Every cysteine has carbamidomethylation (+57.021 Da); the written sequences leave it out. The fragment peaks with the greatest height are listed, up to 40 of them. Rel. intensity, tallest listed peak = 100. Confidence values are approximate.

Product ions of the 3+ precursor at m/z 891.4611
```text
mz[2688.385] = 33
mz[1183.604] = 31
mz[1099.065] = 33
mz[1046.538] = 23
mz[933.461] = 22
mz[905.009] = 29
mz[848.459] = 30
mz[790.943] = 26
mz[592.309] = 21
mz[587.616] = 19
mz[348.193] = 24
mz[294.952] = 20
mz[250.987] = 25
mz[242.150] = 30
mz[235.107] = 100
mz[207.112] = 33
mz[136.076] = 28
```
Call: YAGFM[+15.9949]VPYFLRKFFSQNATIQK
Confidence: tentative
Not ruled out: none in contention
Annotation: y10 at 1183.604, y10++ at 592.309, y13++ at 790.943, b2 at 235.107, a2 at 207.112, internal IQ at 242.150, Y immonium at 136.076

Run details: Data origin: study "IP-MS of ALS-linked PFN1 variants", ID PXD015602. Sampled organism(s): Homo sapiens. Sample conditions: extract: immunoprecipitation of PFN1. Peptides were generated by digestion with trypsin. How were the spectra acquired? On Q Exactive, using HCD.